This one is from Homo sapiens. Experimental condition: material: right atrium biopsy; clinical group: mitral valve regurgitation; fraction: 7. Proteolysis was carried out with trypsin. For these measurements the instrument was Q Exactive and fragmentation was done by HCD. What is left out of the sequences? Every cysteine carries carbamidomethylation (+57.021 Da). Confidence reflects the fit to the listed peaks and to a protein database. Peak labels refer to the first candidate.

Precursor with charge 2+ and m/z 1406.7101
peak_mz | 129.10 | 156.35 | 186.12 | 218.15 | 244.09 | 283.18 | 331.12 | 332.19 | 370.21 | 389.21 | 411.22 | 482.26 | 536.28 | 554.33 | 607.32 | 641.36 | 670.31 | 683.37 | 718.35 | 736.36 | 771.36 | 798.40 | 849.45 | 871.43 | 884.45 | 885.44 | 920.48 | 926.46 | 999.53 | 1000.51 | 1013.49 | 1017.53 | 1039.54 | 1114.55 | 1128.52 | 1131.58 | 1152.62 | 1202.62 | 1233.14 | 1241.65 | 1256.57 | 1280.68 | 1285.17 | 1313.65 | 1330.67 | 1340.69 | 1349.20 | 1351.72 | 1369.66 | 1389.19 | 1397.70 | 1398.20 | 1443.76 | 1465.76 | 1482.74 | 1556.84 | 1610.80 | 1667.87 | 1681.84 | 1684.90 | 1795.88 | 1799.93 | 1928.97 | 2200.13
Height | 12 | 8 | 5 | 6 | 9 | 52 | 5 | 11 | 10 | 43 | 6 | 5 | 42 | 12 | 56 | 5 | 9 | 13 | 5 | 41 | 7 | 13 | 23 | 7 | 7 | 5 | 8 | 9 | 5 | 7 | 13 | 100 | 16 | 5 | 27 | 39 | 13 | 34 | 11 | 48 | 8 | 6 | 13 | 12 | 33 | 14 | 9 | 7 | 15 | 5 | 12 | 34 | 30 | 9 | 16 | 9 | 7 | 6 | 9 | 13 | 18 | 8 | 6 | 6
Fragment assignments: 218.15 y2 +AK, 332.19 y3 +N, 389.21 y4 +G, 536.28 y5 +F, 607.32 y6 +A, 736.36 y7 +E, 849.45 y8 +L, 920.48 y9 +A, 1017.53 y10 +P, 1131.58 y11 +N, 1202.62 y12 +A, 1330.67 y13 +Q, 1443.76 y14 +I, 1556.84 y15 +I, 1684.90 y16 +Q, 1799.93 y17 +D, 1928.97 y18 +E, 2200.13 y21 +GTL, 1241.65 y24^2 +PGK, 1285.17 y25^2 +S, 1349.20 y26^2 +Q, 244.09 b2 +DQ, 331.12 b3 +S, 670.31 b7, 771.36 b8 +T, 884.45 b9 +L, 1013.49 b10 +E, 1128.52 b11 +D, 1256.57 b12 +Q, 1369.66 b13 +I, 1482.74 b14 +I, 1610.80 b15 +Q, 1681.84 b16 +A, 1795.88 b17 +N, 129.10 y1-18, 718.35 y7-18, 999.53 y10-18, 1000.51 y10-17, 1114.55 y11-17, 1313.65 y13-17, 1667.87 y16-17, 1233.14 y24-17^2, 1340.69 y26-17^2, 1397.70 precursor-18^2, 1398.20 precursor-17^2, 186.12 int GK, 283.18 int PGK, 370.21 int SPGK, 411.22 int PALE, 482.26 int PALEA, 554.33 int PGKGTL
What it could be:
  DQSPGKGTLEDQIIQANPALEAFGNAK - almost certain, 99%
PTMs: none | Elemental formula: C121H194N34O43 | Precursor mass error: +0.6 ppm | Cleavages seen: 23 of 26 | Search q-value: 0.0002 | Protein match: Myosin-7 (MYH7, P12883) | Protein's organism: Homo sapiens | Observed mass: 2811.406 Da